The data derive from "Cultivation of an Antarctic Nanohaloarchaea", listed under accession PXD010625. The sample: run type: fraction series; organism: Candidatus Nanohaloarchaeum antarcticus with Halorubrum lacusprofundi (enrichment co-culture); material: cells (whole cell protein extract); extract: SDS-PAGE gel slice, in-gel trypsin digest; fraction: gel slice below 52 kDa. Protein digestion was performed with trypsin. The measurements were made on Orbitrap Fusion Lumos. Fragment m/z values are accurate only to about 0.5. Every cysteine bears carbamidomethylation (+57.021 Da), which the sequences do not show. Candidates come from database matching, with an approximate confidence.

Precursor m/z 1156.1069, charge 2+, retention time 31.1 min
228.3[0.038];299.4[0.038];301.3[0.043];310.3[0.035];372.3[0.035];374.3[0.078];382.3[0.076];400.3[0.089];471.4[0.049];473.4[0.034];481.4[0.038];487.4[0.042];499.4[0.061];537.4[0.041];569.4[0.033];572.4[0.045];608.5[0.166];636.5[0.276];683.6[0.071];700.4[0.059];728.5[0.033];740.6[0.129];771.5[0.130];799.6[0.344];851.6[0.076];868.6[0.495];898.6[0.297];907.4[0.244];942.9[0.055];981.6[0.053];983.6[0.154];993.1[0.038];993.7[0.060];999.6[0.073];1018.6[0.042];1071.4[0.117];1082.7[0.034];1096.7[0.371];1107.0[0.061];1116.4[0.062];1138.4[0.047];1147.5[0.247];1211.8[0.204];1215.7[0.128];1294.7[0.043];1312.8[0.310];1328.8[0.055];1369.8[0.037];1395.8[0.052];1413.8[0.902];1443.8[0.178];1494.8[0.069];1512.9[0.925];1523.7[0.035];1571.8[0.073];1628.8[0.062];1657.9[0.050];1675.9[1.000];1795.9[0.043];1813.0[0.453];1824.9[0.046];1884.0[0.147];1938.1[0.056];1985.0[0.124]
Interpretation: VAGVTAHYVTTDLDQGPVIAQR (99%)
PTMs: none | Formula: C101H163N29O33 | Precursor error: +1.1 ppm | Matched intensity: 92% | Backbone bonds with an ion: 17 of 21 | Measured neutral mass: 2310.199 Da | Residues whose order the peaks leave open: V1-A2, P17-V18, A20-R22
Ion assignments: {"y15": 1675.9, "y14": 1512.9, "y13": 1413.8, "y8": 868.6, "y16": 1813.0, "y10": 1096.7, "b8": 799.6, "y12": 1312.8, "b9": 898.6, "b7": 636.5, "precursor-H2O++": 1147.5, "y16++": 907.4, "y11": 1211.8, "b14": 1443.8, "a7": 608.5, "y9": 983.6, "y17": 1884.0, "a8": 771.5, "y7": 740.6, "b12": 1215.7, "y18": 1985.0, "y20++": 1071.4, "a5": 400.3, "y3": 374.3, "y8-NH3": 851.6, "b10": 999.6, "b15": 1571.8, "y6": 683.6, "y14-H2O": 1494.8, "b16": 1628.8, "b6": 499.4, "b19": 1938.1, "b13": 1328.8, "b10-H2O": 981.6, "y13-H2O": 1395.8, "y15-H2O": 1657.9, "a6": 471.4, "b18": 1824.9, "y12-H2O": 1294.7, "y16-NH3": 1795.9, "y4": 487.4, "b6-H2O": 481.4, "y18++": 993.1, "a4": 299.4, "b3": 228.3, "b4-NH3": 310.3, "b11-H2O": 1082.7, "y5-NH3": 569.4}